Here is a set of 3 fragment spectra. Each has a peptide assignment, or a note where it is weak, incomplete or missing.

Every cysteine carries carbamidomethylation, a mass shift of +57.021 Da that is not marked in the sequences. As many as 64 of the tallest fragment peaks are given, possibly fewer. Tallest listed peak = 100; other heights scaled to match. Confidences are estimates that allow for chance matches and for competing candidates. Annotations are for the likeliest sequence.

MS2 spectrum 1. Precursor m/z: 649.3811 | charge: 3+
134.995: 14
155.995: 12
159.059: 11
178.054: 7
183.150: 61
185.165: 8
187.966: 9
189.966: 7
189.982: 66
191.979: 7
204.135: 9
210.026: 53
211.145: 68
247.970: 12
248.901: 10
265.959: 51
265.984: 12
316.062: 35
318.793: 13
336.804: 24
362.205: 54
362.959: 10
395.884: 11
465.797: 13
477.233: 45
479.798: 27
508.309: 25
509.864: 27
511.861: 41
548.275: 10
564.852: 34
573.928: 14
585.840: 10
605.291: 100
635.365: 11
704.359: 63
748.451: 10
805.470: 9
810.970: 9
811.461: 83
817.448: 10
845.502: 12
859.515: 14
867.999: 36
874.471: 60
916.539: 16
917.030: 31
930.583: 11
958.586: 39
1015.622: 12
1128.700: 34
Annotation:
204.135: y2
362.205: y4
477.233: y5
548.275: y6
605.291: y7
704.359: y8
817.448: y9
874.471: y10
811.461: y17^2
867.999: y18^2
916.539: y19^2
211.145: b2
859.515: b8
958.586: b9
479.798: b9^2
1128.700: b11
564.852: b11^2
183.150: a2
635.365: int PRPGQV
Suggested sequence: LPLPRPGQVLGLVGAN(deam)GTGK as its M+1 isotope, 0.75

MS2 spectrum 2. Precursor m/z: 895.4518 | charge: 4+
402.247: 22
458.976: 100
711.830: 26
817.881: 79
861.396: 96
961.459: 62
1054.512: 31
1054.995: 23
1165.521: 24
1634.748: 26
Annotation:
402.247: y4
1165.521: y11
711.830: y14^2
1634.748: y16
817.881: y16^2
861.396: y17^2
961.459: y19^2
1054.512: y21^2
Suggested sequence: LLTDLKGHTNYITSVTVSPDGSLCASSDKDGVAR as its M+1 isotope, 0.55

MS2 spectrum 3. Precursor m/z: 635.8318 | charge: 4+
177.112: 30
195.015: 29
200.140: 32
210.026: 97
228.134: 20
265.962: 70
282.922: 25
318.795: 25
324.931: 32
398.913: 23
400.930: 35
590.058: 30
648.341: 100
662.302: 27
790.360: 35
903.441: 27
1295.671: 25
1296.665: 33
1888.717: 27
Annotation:
1295.671: y11
648.341: y11^2
662.302: b6
790.360: b7
903.441: b8
1296.665: y11+i
Suggested sequence: CPYGAIQIIN(deam)LPSNLEKDTVHR as its M+1 isotope, 0.40; else CPYGAIQIINLPSNLEKDTVHR as its M+2 isotope, 0.15
Either deamidation, or the instrument picked a heavier isotope.

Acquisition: The study's record names Leishmania tarentolae and Trypanosoma cruzi strain CL Brener. For digestion, trypsin was used. Data acquired on Q Exactive.